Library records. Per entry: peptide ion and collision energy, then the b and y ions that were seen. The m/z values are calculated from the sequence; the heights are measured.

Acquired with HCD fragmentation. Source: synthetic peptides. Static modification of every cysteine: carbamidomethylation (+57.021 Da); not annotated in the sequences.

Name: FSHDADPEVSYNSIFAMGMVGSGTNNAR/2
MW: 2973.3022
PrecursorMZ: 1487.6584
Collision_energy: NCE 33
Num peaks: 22
175.12 143 y1
372.17 284 b3
474.24 81 y4
487.19 369 b4
558.23 241 b5
632.31 107 y6
673.26 999 b6
719.34 92 y7
776.36 365 y8
875.43 161 y9
899.35 133 b8
998.42 156 b9
1063.49 388 y11
1085.45 50 b10
1194.54 214 y12
1248.52 65 b11
1265.57 300 y13
1412.64 265 y14
1525.72 69 y15
1612.76 103 y16
1726.80 80 y17
1976.90 109 y19

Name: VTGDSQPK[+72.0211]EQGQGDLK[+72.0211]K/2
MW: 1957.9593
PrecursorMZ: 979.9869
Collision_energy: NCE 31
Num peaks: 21
147.11 156 y1
201.12 333 b2
258.14 123 b3
347.23 281 y2
373.17 241 b4
460.20 260 b5
460.31 107 y3
575.34 57 y4
588.26 291 b6
632.36 118 y5
685.32 56 b7
686.36 346 y11 2+
760.42 36 y6
817.44 999 y7
885.43 46 b8
945.50 204 y8
1014.47 63 b9
1074.54 98 y9
1274.66 38 y10
1371.71 590 y11
1758.85 30 y15

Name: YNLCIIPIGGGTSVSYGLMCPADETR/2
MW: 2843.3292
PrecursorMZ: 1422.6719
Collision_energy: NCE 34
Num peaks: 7
175.12 747 y1
278.11 999 b2
391.20 685 b3
405.21 265 y3
551.23 431 b4
664.31 385 b5
688.33 452 y6

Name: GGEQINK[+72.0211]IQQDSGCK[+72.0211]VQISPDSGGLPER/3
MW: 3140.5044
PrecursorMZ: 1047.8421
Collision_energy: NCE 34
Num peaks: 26
115.05 18 b2
175.12 142 y1
244.09 75 b3
304.16 28 y2
372.15 129 b4
401.21 345 y3
464.23 46 y9 2+
485.24 103 b5
507.75 22 y10 2+
514.30 26 y4
571.32 50 y5
599.28 34 b6
628.34 64 y6
715.37 410 y7
799.39 169 b7
830.40 78 y8
912.48 124 b8
927.45 640 y9
1014.49 999 y10
1040.54 47 b9
1127.57 392 y11
1168.60 60 b10
1255.63 326 y12
1354.70 124 y13
1427.68 18 b13
1554.81 34 y14

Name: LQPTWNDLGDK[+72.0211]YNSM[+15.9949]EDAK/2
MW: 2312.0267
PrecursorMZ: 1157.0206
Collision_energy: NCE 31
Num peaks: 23
147.11 126 y1
218.15 201 y2
242.15 608 b2
333.18 74 y3
339.20 17 b3
440.25 53 b4
462.22 135 y4
609.25 40 y5
626.33 52 b5
696.29 258 y6
787.34 5 y13 2+
810.33 340 y7
937.40 146 y15 2+
973.39 211 y8
1025.51 35 b9
1036.45 999 y17 2+
1173.51 156 y9
1288.54 115 y10
1345.56 573 y11
1458.64 204 y12
1573.67 200 y13
1687.71 108 y14
1873.79 69 y15

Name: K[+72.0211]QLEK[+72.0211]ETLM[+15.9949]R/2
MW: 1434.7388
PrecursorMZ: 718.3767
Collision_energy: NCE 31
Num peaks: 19
175.12 350 y1
322.15 47 y2
329.18 999 b2
333.17 5 y5 2+
435.24 159 y3
442.27 342 b3
536.29 166 y4
554.29 118 y8 2+
571.31 119 b4
665.33 217 y5
771.42 63 b5
865.44 159 y6
900.47 13 b6
994.49 332 y7
1001.51 12 b7
1107.57 595 y8
1114.60 6 b8
1235.63 85 y9
1261.63 8 b9

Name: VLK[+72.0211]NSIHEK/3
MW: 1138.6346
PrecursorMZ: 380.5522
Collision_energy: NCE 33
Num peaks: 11
147.11 169 y1
213.16 118 b2
276.16 245 y2
413.21 999 y3
413.28 59 b3
464.25 190 y7 2+
497.27 99 b8 2+
526.30 128 y4
613.33 328 y5
727.37 608 y6
927.49 225 y7

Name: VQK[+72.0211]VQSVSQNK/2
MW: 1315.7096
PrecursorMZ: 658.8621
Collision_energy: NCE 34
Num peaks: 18
147.11 124 y1
228.13 513 b2
261.16 252 y2
389.21 78 y3
428.25 999 b3
476.25 663 y4
527.32 94 b4
545.30 40 y9 2+
575.31 177 y5
609.33 35 y10 2+
655.38 25 b5
662.35 460 y6
742.41 18 b6
790.41 646 y7
889.47 843 y8
1089.59 891 y9
1170.61 22 b10
1217.65 19 y10

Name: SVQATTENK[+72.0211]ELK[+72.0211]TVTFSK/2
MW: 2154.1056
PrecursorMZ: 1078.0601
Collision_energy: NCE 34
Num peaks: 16
147.11 277 y1
187.11 504 b2
234.14 620 y2
315.17 999 b3
381.21 526 y3
386.20 393 b4
482.26 956 y4
487.25 107 b5
581.33 354 y5
682.38 505 y6
717.34 69 b7
882.49 436 y7
995.58 164 y8
1124.62 342 y9
1324.74 80 y10
1438.78 101 y11

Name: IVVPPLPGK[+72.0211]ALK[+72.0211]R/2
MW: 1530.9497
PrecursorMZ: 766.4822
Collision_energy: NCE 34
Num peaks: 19
175.12 71 y1
213.16 291 b2
312.23 21 b3
375.24 11 y2
409.28 7 b4
457.28 175 y7 2+
488.32 10 y3
513.82 33 y8 2+
559.36 26 y4
562.35 54 y9 2+
610.87 999 y10 2+
619.42 5 b6
759.47 9 y5
816.49 30 y6
913.55 477 y7
1026.63 67 y8
1123.68 255 y9
1220.74 432 y10
1319.80 32 y11

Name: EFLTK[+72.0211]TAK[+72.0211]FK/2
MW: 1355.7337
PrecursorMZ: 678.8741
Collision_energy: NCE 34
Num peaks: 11
147.11 445 y1
277.12 706 b2
294.18 468 y2
433.75 94 y6 2+
484.28 93 y7 2+
494.30 459 y3
565.33 410 y4
666.38 999 y5
866.50 628 y6
967.55 953 y7
1080.63 374 y8

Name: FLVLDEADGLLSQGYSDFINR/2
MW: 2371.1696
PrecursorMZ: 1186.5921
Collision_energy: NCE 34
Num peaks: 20
175.12 303 y1
261.16 999 b2
289.16 164 y2
360.23 400 b3
402.25 133 y3
549.31 677 y4
588.34 63 b5
664.34 99 y5
751.37 227 y6
914.44 91 y7
971.46 318 y8
1099.52 212 y9
1186.55 789 y10
1299.63 537 y11
1412.72 85 y12
1469.74 390 y13
1584.77 194 y14
1655.80 142 y15
1784.84 56 y16
1899.87 94 y17